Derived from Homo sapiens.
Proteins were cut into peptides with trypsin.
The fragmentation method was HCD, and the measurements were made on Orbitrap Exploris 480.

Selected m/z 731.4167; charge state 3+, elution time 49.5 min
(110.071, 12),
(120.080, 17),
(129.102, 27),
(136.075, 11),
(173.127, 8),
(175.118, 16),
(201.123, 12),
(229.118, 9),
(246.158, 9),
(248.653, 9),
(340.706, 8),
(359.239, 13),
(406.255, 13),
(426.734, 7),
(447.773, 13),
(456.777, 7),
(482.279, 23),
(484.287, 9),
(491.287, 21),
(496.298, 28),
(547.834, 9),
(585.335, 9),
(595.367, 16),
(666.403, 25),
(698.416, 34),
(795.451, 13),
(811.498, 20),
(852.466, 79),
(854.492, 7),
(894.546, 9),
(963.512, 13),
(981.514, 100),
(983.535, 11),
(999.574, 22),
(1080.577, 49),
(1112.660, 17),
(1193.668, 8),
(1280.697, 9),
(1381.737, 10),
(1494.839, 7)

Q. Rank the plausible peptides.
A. KAANVTLLTSLVEGEAVHLAR [secure]

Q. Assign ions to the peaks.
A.
mz,ion
110.071,immonium H
173.127,VT-CO internal
175.118,y1
201.123,VT internal
229.118,VE internal
246.158,y2
248.653,y4++
340.706,b7-H2O++
359.239,y3
406.255,b8++
426.734,y8++
447.773,b9-H2O++
456.777,b9++
484.287,b5
491.287,b10-H2O++
496.298,y4
547.834,b11-H2O++
585.335,b6
595.367,y5
666.403,y6
698.416,b7
795.451,y7
811.498,b8
852.466,y8
894.546,b9-H2O
963.512,y9-H2O
981.514,y9
999.574,b10
1080.577,y10
1112.660,b11
1193.668,y11
1280.697,y12
1381.737,y13
1494.839,y14

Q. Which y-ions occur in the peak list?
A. y1, y2, y3, y4, y5, y6, y7, y8, y9, y10, y11, y12, y13 and y14.

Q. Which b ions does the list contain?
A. b5, b6, b7, b8, b9, b10 and b11.

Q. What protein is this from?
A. Transcription factor AP-2-epsilon (TFAP2E, Q6VUC0), residues 289 to 309 (other genes whose proteins hold it: 2).